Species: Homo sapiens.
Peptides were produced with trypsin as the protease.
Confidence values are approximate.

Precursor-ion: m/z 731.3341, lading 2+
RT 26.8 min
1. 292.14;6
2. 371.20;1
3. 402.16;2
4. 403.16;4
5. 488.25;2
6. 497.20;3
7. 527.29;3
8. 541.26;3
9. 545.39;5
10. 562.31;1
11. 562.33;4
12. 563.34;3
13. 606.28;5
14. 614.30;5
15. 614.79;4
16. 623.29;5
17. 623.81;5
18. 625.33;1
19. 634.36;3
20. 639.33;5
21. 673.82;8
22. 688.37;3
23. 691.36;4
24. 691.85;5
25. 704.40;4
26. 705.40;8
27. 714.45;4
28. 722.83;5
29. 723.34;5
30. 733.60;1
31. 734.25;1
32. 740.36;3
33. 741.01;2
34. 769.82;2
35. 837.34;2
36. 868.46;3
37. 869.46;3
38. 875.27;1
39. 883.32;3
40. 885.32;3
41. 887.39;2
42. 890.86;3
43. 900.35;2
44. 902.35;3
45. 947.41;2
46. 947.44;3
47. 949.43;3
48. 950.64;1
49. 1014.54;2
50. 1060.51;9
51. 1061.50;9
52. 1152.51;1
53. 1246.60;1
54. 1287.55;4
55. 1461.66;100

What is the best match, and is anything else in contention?
DTGQLY(ph)AALHHR
Conf.: secure, 99%

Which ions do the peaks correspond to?
1461.66 precursor, 1060.51 y8, 673.82 y11++, 723.34 precursor-NH3++ 13C, 623.29 y10++, 722.83 precursor-NH3++, 704.40 y6, 562.33 y4, 1287.55 b11, 614.79 y10-NH3++, 883.32 b8-NH3, 947.44 y7, 900.35 b8, 402.16 b4